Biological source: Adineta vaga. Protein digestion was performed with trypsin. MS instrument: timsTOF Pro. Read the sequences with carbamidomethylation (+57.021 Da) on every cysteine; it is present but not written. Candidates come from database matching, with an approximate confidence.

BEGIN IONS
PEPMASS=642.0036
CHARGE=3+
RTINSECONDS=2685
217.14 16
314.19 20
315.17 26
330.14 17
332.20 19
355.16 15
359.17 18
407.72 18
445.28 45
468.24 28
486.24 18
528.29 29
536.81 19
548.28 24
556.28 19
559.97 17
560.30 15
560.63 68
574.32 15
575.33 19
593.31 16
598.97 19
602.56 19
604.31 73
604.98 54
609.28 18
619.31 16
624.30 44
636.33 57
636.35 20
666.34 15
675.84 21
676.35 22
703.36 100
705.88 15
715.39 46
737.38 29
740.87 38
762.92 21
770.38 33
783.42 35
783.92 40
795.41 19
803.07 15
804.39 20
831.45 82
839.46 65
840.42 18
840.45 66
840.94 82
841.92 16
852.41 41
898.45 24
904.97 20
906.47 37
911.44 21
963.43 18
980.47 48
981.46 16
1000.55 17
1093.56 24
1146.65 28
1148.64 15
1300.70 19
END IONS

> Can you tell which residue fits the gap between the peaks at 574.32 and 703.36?
The observed gap, 129.04, agrees with the residue mass of glutamate (E), 129.04.

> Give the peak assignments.
332.20 y3 +QGK
445.28 y4 +I
574.32 y5 +E
703.36 y6 +E
831.45 y7 +K
536.81 y9++ +QL
1300.70 y11 +ID
783.42 y13++ +HQ
840.45 y14++ +N
560.63 y14+++
604.31 y15+++ +M
359.17 b3 +IMN
624.30 b5 +HQ
737.38 b6 +I
852.41 b7 +D
980.47 b8 +Q
1093.56 b9 +L
675.84 b11++ +KE
314.19 y3-H2O
315.17 y3-NH3
407.72 y7-NH3++
528.29 y9-NH3++
705.88 y12-H2O++
963.43 b8-NH3
217.14 a2
636.33 parent-NH3+++
676.35 b11++ isotope
783.92 y13++ isotope

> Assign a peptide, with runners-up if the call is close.
IMNHQIDQLKEEIQGK (confidence 0.99)